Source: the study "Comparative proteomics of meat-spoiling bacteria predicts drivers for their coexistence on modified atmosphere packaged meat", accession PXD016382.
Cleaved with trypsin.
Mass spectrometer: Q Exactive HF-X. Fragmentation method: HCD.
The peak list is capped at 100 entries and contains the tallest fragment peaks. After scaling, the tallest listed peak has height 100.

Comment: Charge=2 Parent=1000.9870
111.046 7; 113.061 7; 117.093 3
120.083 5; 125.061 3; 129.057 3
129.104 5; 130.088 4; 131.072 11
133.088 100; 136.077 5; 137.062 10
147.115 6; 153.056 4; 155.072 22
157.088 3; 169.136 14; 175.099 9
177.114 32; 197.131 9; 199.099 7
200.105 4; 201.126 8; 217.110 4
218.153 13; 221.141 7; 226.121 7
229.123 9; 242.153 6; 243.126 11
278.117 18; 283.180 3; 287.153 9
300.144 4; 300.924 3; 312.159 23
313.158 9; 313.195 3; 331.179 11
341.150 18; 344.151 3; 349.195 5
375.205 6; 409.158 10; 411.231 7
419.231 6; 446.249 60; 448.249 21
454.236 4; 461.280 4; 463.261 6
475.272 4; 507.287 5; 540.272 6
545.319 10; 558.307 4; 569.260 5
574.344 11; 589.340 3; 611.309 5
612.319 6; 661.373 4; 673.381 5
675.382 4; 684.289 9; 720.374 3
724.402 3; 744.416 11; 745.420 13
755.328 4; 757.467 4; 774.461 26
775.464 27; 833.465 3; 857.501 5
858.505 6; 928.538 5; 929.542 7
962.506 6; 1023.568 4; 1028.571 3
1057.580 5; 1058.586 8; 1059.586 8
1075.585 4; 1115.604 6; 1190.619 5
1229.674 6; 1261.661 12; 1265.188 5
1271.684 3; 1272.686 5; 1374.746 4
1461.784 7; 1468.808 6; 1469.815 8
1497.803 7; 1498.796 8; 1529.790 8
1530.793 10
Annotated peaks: 147.115: y(1) +K | 461.280: y(4) +SNI | 589.340: y(5) +Q | 720.374: y(6) +M | 833.465: y(7) +L | 962.506: y(8) +E | 1075.585: y(9) +I | 1190.619: y(10) +D | 1261.661: y(11) +A | 1374.746: y(12) +I | 1461.784: y(13) +S | 278.117: b(2) +YN | 409.158: b(3) +M | 129.104: y(1)-H2O | 130.088: y(1)-NH3 | 1057.580: y(9)-H2O | 1058.586: y(9)-NH3 | 136.077: imm(Y) | 1059.586: y(9)-NH3 13C
Peptide matches:
1. YNMMSIADIELMQSNIK: fairly high, 90%
PTMs: none; Molecular formula: C85H141N21O28S3; Theoretical neutral mass: 1999.9417 Da; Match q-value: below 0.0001; Observed mass: 1999.959 Da; Residues whose order the peaks leave open: Y1-N2, S14-I16